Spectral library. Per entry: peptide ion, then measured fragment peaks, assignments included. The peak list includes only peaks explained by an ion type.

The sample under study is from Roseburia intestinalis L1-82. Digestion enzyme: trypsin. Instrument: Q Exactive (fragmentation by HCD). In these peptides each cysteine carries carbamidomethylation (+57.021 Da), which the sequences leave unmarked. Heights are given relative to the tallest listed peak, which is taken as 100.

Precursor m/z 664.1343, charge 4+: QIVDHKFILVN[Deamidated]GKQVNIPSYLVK
214.155 44 <a2>
224.139 14 <b2-H2O>
225.123 5 <b2-NH3>
242.150 30 <b2>
246.181 22 <y2>
301.151 10 <int. N[Deamidated]GK>
330.145 11 <int. PSY-H2O>
348.155 22 <int. PSY>
352.162 10 <int. VDH>
352.198 19 <b6-H2O^2>
353.710 9 <y6^2>
359.265 12 <y3>
425.732 15 <b7-H2O^2>
429.211 7 <int. N[Deamidated]GKQ>
438.235 21 <b4-H2O>
461.239 24 <int. IPSY>
480.256 7 <int. VDHK>
482.275 13 <b8-H2O^2>
522.330 7 <y4>
538.818 9 <b9-H2O^2>
560.307 14 <int. PSYLV>
575.293 7 <b5-H2O>
588.350 6 <b10-H2O^2>
609.362 6 <y5>
673.398 11 <y12^2>
704.374 9 <b6-NH3>
706.413 100 <y6>
730.909 26 <y13^2>
780.444 17 <y14^2>
819.496 11 <y7>
836.985 9 <y15^2>
851.441 13 <b7-NH3>
933.539 24 <y8>
964.526 10 <b8-NH3>
1032.609 22 <y9>
1077.610 5 <b9-NH3>
1160.667 13 <y10>
P(correct): 98%